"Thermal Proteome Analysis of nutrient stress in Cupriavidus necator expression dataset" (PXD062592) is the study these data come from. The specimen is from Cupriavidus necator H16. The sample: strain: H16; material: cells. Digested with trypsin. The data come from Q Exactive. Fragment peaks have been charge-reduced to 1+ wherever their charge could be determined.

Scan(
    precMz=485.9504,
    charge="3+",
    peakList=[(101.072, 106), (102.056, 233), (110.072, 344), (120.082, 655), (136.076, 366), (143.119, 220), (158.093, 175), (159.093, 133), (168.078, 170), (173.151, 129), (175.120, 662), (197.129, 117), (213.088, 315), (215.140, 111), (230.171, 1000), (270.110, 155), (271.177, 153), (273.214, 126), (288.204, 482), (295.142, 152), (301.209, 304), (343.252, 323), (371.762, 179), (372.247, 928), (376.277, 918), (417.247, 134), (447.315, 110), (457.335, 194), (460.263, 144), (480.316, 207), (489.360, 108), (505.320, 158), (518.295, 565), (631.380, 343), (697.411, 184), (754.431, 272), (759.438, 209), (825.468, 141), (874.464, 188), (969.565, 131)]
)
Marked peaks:
175.120  y1
288.204  y2
417.247  y3
518.295  y4
631.380  y5
759.438  y7
874.464  y8
301.209  b1
372.247  b2
697.411  b5
754.431  b6
825.468  b7
158.093  y1-NH3
271.177  y2-NH3
273.214  a1
457.335  a3
197.129  LT-H2O internal
213.088  PD internal
215.140  LT internal
270.110  PDG internal
102.056  imm(E)
230.171  tag ion
Proposed sequence: [+229.1629]-AALPDGALTELR, confident
Chemical formula: C61[13C]4H111N16[15N]O20 | Theoretical neutral mass: 1454.8296 Da | Precursor error: -0.1 ppm | Bond coverage: 10 of 11 | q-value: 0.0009 | Order taken from the database: L3-P4